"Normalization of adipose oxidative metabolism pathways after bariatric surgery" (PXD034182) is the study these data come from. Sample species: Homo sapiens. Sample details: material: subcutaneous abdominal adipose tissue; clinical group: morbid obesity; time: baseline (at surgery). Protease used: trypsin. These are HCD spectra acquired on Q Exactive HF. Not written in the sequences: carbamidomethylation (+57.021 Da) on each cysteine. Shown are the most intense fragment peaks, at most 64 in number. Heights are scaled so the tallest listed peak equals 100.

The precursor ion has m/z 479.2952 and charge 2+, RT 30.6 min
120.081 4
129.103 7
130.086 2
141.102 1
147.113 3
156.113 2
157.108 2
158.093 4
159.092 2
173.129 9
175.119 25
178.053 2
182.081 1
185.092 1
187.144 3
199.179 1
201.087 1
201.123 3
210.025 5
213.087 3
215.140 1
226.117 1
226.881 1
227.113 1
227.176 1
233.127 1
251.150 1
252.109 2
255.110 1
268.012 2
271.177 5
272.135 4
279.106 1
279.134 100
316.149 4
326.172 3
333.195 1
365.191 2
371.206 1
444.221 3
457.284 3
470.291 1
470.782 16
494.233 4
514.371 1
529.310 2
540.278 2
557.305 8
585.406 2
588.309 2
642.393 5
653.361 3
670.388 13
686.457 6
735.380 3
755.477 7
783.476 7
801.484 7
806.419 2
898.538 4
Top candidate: RDTALLLR, probability 99%
Precursor error: -0.9 ppm
Bonds covered: 7 of 7
From protein: Hormone-sensitive lipase (LIPE, Q05469)
Position in protein: 811-818
Species: Homo sapiens
Annotation:
m/z 157.108: y1-H2O
m/z 158.093: y1-NH3
m/z 175.119: y1
m/z 255.110: b2-NH3
m/z 271.177: y2-NH3
m/z 272.135: b2
m/z 444.221: b4
m/z 470.291: p-H2O++
m/z 470.782: p-NH3++
m/z 514.371: y4
m/z 529.310: a5
m/z 540.278: b5-NH3
m/z 557.305: b5
m/z 585.406: y5
m/z 642.393: a6
m/z 653.361: b6-NH3
m/z 670.388: b6
m/z 686.457: y6
m/z 755.477: a7
m/z 783.476: b7
m/z 801.484: y7